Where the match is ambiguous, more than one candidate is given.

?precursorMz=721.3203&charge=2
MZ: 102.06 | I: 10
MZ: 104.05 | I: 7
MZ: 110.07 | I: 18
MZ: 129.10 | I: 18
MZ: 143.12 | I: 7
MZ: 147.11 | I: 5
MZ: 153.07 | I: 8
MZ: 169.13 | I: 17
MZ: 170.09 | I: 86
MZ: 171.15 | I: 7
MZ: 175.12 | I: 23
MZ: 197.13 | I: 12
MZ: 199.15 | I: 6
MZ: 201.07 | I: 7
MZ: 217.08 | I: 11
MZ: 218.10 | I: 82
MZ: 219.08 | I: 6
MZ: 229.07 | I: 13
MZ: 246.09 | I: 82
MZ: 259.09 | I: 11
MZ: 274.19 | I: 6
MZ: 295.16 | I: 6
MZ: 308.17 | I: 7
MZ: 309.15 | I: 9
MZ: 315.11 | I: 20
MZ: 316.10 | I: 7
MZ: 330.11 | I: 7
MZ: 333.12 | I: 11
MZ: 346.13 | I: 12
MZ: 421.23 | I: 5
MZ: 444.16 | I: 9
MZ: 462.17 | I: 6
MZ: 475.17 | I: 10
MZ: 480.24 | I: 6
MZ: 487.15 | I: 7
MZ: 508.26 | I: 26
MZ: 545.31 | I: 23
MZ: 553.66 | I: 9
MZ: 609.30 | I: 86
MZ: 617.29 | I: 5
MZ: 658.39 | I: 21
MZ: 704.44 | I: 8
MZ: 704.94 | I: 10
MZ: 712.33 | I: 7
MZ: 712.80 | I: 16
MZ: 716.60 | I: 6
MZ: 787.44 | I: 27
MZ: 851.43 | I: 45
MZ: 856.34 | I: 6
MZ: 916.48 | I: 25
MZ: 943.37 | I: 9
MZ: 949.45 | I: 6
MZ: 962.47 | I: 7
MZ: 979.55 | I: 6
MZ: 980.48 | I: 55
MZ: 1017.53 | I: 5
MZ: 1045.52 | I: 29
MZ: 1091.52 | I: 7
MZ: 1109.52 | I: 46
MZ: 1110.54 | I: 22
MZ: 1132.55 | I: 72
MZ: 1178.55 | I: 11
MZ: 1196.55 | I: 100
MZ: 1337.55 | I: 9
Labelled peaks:
mz,ion
102.06,imm E
104.05,imm M
175.12,y1
201.07,int. MS-H2O
217.08,int. SE
218.10,a2
219.08,int. MS
229.07,b2-NH3
246.09,b2
259.09,int. EE
274.19,y2
315.11,b3-H2O
316.10,b3-NH3
333.12,b3
346.13,int. SEE
421.23,y3
444.16,b4-H2O
462.17,b4
475.17,int. SEEE
508.26,y4
545.31,y5-CH4SO
609.30,y5
658.39,y6-CH4SO
712.80,precursor-NH3²⁺
787.44,y7-CH4SO
851.43,y7
916.48,y8-CH4SO
962.47,y8-H2O
980.48,y8
1045.52,y9-CH4SO
1109.52,y9
1132.55,y10-CH4SO
1178.55,y10-H2O
1196.55,y10
Plausible peptides:
  NMSEEEITSM(+15.99)VR (99%)
Theoretical neutral mass: 1440.6225 Da
Intensity explained: 73%
Bond coverage: 9 of 11
Precursor neutral mass: 1440.626 Da

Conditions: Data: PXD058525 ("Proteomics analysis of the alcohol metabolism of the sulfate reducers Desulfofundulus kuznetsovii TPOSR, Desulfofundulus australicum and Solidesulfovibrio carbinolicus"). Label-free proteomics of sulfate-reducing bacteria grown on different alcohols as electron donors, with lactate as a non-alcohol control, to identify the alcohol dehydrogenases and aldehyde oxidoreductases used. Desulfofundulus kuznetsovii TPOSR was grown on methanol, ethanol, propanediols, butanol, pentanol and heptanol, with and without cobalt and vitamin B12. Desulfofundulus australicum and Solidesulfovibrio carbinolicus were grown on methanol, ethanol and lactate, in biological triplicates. The sample: material: cells; genotype: wild type; treatment: electron donor: ethanol; dose: 20 mM; medium: sulfate basal medium with cobalt and vitamin B12; time: mid-exponential phase. Peptides were produced with trypsin as the protease. Spectra from Orbitrap Exploris 480, fragmentation method HCD.